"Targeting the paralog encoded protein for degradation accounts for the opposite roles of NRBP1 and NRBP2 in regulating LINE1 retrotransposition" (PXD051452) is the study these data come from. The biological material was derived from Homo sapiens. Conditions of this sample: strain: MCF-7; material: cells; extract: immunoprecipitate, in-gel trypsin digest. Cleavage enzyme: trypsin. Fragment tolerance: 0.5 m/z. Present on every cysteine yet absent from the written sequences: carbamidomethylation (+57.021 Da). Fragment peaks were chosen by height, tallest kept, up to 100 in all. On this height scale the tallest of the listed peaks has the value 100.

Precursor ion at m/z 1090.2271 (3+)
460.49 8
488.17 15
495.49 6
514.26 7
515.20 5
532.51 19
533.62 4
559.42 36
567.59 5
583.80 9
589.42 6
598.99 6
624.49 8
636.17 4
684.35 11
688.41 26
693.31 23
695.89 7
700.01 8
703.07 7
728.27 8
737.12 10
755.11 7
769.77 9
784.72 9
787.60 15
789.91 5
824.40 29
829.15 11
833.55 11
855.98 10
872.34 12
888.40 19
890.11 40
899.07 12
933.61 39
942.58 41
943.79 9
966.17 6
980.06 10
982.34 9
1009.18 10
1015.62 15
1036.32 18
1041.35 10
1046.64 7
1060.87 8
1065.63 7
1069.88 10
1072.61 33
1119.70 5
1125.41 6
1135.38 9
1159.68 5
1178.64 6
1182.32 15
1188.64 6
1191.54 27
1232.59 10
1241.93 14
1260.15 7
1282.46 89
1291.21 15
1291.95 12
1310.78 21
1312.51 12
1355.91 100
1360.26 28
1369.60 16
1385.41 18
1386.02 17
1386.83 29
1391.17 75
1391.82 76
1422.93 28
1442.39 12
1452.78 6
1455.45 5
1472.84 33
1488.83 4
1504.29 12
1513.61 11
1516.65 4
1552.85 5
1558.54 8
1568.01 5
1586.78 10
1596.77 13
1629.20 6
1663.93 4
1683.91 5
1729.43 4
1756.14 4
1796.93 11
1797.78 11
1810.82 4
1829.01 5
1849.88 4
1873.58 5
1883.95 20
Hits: {"[+26.0157]-KYTLPPGVDPTQVSSSLSPEGTLTVEAPM[+15.9949]PK": "very weak"}
Precursor neutral mass: 3267.659 Da
Peaks accounted for: 1355.91 (b26^2); 1282.46 (b25-18^2); 1391.17 (b27^2); 942.58 (b18^2); 890.11 (b17-18^2); 933.61 (b18-18^2); 559.42 (y5); 1472.84 (y14); 1422.93 (b13); 1360.26 (y27-18^2); 1191.54 (b23^2); 688.41 (y6); 1883.95 (b18); 888.40 (y8); 532.51 (b4); 1386.02 (y13); 1369.60 (y27^2); 1182.32 (b23-18^2); 1291.21 (b25^2); 787.60 (y7); 488.17 (y4); 1241.93 (b24^2); 1596.77 (b15); 899.07 (b17^2); 833.55 (b16-18^2); 1796.93 (b17); 1797.78 (b17 isotope); 1513.61 (b29^2); 737.12 (y14^2); 784.72 (y15-18^2); 982.34 (b19-18^2); 1046.64 (b20-18^2); 1178.64 (b11-17); 1683.91 (b16); 1829.01 (y18-18); 1552.85 (b30-18^2); 1159.68 (y11); 533.62 (b4 isotope)